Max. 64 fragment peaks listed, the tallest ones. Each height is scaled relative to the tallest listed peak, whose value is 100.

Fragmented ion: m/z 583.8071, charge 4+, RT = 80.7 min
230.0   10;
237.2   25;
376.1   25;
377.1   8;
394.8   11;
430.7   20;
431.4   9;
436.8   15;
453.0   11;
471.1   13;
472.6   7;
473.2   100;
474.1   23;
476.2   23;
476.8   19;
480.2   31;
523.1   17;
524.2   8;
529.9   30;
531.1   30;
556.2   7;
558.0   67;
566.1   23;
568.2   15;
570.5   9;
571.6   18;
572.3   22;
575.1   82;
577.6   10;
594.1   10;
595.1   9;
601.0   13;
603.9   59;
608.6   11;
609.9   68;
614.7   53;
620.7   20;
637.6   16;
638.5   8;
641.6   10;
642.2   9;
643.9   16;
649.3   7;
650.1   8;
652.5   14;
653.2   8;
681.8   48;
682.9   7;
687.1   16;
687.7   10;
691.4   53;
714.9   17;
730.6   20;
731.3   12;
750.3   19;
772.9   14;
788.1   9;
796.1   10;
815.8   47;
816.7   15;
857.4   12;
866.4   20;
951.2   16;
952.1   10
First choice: (tmt)-ILGDC(cam)YYC(cam)VSGLTQPK(tmt)
Match probability: 99%
Competing matches: none
Modified residues: a TMT 6/10/11-plex tag on the N-terminus, carbamidomethylation on C5, carbamidomethylation on C8 and a TMT 6/10/11-plex tag on K16; Monoisotopic mass: 2331.2009 Da; Intensity explained: 34%; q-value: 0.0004; Protein: Adenylate cyclase type 1 (Adcy1, O88444); Protein's organism: Mus musculus; Neutral mass: 2331.199 Da
Matched peaks: y2++ 237.2 | y1 376.1 | y1 isotope 377.1 | y2 473.2 | y2 isotope 474.1 | y7++ 480.2 | y8++ 529.9 | y9++ 609.9 | b8++ 637.6 | y10++ 691.4 | y11++ 772.9 | b5 788.1 | b12++ 815.8 | b13++ 866.4

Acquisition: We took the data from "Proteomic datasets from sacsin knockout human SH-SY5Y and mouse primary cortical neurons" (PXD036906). The sample was sourced from Mus musculus. Proteins were cut into peptides with trypsin. MS/MS fragmentation: CID. Fragment m/z values are accurate only to about 0.5.